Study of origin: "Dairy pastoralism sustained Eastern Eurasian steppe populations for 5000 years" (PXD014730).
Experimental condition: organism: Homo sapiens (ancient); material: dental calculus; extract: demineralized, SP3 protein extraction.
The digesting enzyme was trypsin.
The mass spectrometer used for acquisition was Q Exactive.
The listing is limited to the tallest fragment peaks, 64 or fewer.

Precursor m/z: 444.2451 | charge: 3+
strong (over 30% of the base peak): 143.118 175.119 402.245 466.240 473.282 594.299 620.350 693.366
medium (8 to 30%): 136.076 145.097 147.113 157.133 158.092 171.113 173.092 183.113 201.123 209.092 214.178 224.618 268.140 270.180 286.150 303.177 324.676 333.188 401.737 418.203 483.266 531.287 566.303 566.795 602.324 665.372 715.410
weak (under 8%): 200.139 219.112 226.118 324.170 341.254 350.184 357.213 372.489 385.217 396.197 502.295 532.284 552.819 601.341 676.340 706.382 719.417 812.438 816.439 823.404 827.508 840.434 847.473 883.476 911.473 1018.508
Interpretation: EPTRQVFAVQR (confidence 0.99)
Chemical formula: C58H95N19O17; Explained intensity: 59%; Backbone bonds with an ion: 10 of 10; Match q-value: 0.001; Stretches of unproven order: none
What each peak is:
143.118 → int(AV-CO)
158.092 → y1-NH3
171.113 → int(AV)
175.119 → y1
209.092 → b2-H2O
219.112 → int(FA)
286.150 → y2-NH3
303.177 → y2
385.217 → y3-NH3
402.245 → y3
466.240 → b4-H2O
473.282 → y4
483.266 → int(PTRQ)
502.295 → y8²⁺
552.819 → y9²⁺
594.299 → b5-H2O
601.341 → y10²⁺
620.350 → y5
693.366 → b6-H2O
719.417 → y6
840.434 → b7-H2O
847.473 → y7
911.473 → b8-H2O